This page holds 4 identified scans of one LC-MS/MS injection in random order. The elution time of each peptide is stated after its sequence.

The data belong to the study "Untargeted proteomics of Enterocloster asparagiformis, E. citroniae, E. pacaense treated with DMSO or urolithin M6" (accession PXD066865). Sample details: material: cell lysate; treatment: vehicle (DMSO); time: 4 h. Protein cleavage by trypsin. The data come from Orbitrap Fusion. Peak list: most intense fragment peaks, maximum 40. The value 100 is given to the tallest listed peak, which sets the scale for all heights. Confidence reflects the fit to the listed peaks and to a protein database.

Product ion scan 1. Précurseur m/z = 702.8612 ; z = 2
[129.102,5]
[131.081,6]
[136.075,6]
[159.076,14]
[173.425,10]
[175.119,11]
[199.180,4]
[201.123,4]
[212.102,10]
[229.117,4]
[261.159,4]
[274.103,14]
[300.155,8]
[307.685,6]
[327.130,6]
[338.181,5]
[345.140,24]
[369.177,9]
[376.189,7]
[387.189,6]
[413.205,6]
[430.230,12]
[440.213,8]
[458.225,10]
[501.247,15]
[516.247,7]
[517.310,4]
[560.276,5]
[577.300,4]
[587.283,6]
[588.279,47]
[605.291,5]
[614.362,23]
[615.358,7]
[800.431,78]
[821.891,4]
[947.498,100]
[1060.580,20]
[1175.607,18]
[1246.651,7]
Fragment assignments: y1 +R 175.12 | y2 +Y 338.18 | y3 +Y 501.25 | y4 +S 588.28 | y6 +VL 800.43 | y7 +F 947.50 | y8 +L 1060.58 | y9 +D 1175.61 | y10 +A 1246.65 | b2 +AS 159.08 | b4 +AD 345.14 | b5 +L 458.23 | b6 +F 605.29 | b3-18 212.10 | b4-18 327.13 | b5-18 440.21 | b6-18 587.28 | a2 131.08 | a5 430.23 | a6 577.30 | internal LS 201.12 | internal DL 229.12 | internal LF 261.16 | internal SAD 274.10 | internal ADL 300.16 | internal DLF 376.19 | internal SADL 387.19 | immonium Y 136.08
Putative peptide: ASADLFVLSYYR [secure]
Eluted at 122.6 min

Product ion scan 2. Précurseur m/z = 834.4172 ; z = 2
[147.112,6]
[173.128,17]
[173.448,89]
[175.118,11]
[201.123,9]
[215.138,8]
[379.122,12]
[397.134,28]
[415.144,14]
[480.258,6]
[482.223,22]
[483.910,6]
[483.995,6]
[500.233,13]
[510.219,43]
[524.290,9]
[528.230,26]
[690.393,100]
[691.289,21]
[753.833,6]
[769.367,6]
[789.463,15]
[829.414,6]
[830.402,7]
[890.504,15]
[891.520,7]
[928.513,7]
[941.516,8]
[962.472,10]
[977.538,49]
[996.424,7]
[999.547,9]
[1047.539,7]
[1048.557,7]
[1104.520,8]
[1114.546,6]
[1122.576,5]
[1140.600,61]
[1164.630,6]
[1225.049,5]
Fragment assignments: y1 +R 175.12 | y4 +SFA 480.26 | y6 +PI 690.39 | y7 +V 789.46 | y8 +T 890.50 | y9 +S 977.54 | y10 +Y 1140.60 | b4 415.14 | b5 +I 528.23 | b6 +Y 691.29 | y10-18 1122.58 | b4-18 397.13 | b5-18 510.22 | a5 500.23 | internal SI-28 173.13 | internal SI 201.12
Putative peptide: [Gln->pyro-Glu]-QDTSIYSTVPISFAR [secure]
Eluted at 133.2 min

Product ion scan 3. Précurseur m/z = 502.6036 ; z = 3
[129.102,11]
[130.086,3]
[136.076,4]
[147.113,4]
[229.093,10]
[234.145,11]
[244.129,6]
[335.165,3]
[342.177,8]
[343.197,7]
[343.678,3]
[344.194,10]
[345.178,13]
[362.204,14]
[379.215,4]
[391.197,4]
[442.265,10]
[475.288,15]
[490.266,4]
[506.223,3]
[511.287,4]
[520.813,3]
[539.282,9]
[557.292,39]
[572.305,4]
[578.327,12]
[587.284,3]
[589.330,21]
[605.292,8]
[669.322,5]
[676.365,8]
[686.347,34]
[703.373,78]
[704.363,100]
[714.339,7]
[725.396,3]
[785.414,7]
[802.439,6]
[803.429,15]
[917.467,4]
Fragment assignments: y1 +K 147.11 | y2 +S 234.15 | y3 +Q 362.20 | y4 +I 475.29 | y5 +N 589.33 | y6 +N 703.37 | y7 +V 802.44 | b2 +KD 244.13 | b3 +V 343.20 | b4 +V 442.27 | b5 +D 557.29 | b6 +F 704.36 | b7 +V 803.43 | b8 +N 917.47 | y1-18 129.10 | y1-17 130.09 | y3-18 344.19 | y3-17 345.18 | y5-17 572.31 | b5-18 539.28 | b6-18 686.35 | b6-18(2+) 343.68 | b7-18 785.41 | a6 676.37 | internal NN 229.09 | internal NNI 342.18
Putative peptide: KDVVDFVNNIQSK [secure]
Eluted at 83.8 min

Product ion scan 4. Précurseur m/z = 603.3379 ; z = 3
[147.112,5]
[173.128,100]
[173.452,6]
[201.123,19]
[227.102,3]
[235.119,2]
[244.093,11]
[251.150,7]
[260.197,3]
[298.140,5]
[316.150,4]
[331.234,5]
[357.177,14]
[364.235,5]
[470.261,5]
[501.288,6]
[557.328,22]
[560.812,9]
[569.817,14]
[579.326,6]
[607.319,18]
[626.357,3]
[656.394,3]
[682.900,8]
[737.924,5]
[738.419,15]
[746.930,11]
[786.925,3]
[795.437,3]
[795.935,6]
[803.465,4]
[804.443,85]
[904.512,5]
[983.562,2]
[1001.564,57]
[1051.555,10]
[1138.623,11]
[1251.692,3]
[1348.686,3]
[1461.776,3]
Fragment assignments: y1 +K 147.11 | y2 +L 260.20 | y3 +A 331.23 | y5 +PE 557.33 | y6 +V 656.39 | y7 +F 803.47 | y8 +T 904.51 | y9 +P 1001.56 | y9(2+) 501.29 | y10 +H 1138.62 | y10(2+) 569.82 | y11(2+) +L 626.36 | y12(2+) +L 682.90 | y13(2+) +Q 746.93 | y14(2+) +D 804.44 | b2 +SL 201.12 | b3 +D 316.15 | y9-18 983.56 | y10-18(2+) 560.81 | y13-18(2+) 737.92 | y13-17(2+) 738.42 | y14-18(2+) 795.44 | y14-17(2+) 795.94 | b3-18 298.14 | a2 173.13 | internal PE 227.10 | internal HP 235.12 | internal DQ 244.09 | internal LH 251.15 | internal LDQ 357.18 | internal LLH 364.24 | internal LDQL 470.26
Putative peptide: SLDQLLHPTFVPEALK [secure]
Eluted at 121.7 min